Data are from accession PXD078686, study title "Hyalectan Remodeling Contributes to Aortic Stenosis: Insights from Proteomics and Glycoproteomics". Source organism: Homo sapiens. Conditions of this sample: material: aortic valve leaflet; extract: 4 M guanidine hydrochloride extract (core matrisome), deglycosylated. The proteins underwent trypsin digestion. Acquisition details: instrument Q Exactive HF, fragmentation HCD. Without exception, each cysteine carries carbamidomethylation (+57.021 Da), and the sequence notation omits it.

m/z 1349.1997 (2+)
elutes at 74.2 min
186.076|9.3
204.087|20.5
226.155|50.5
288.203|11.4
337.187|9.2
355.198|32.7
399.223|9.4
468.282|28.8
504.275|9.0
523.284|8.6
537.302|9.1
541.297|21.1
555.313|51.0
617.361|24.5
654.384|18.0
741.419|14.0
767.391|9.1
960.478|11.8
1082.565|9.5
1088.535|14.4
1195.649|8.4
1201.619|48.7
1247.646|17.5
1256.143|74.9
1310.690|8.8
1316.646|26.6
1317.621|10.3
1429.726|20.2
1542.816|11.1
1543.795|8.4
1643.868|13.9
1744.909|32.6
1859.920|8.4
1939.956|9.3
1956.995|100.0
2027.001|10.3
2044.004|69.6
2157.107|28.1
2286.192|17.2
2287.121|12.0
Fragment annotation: 288.203 (y(2) +LR), 504.275 (y(4) +SE), 617.361 (y(5) +I), 960.478 (y(8) +NND), 1088.535 (y(9) +Q), 1201.619 (y(10) +L), 1316.646 (y(11) +D), 1429.726 (y(12) +L), 1542.816 (y(13) +L), 1643.868 (y(14) +T), 1744.909 (y(15) +T), 1859.920 (y(16) +D), 1956.995 (y(17) +P), 2044.004 (y(18) +S), 2157.107 (y(19) +I), 1256.143 (y(22)(2+) +PKE), 541.297 (b(5)), 654.384 (b(6) +I), 741.419 (b(7) +S), 1939.956 (y(17)-NH3), 2027.001 (y(18)-NH3), 1247.646 (y(22)-NH3(2+)), 523.284 (b(5)-H2O), 226.155 (int PK), 337.187 (int PKE-H2O), 355.198 (int PKE), 468.282 (int PKEI), 555.313 (int PKEIS)
Matches:
- SVPKEISPDTTLLDLQNNDISELR, probability 99%
Modifications: none
Elemental formula: C115H193N31O43
Calculated mass: 2696.3869 Da
Precursor mass error: -0.7 ppm
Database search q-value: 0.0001
Protein: Biglycan (BGN, P21810)
Species: Homo sapiens
Precursor neutral mass: 2696.385 Da
Order not fixed by the main ion series: S1-V2, P3-E5, N17-D19, S21-E22, L23-R24